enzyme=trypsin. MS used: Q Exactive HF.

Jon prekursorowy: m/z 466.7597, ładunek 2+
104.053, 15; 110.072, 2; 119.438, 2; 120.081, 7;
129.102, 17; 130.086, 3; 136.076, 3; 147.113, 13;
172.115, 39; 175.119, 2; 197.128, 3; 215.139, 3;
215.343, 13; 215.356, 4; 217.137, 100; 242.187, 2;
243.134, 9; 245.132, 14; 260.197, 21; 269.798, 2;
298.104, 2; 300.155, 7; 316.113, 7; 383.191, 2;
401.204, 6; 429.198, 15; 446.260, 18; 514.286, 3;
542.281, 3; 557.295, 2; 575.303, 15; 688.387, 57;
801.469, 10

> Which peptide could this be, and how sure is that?
MILEGELK - 99%

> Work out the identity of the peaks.
  147.113 y1
  260.197 y2
  446.260 y4
  575.303 y5
  688.387 y6
  801.469 y7
  245.132 b2
  129.102 y1-H2O
  130.086 y1-NH3
  242.187 y2-H2O
  557.295 y5-H2O
  217.137 a2
  215.139 internal LE-CO
  243.134 internal LE
  298.104 internal EGE-H2O
  300.155 internal LEG
  316.113 internal EGE
  429.198 internal LEGE
  104.053 imm. M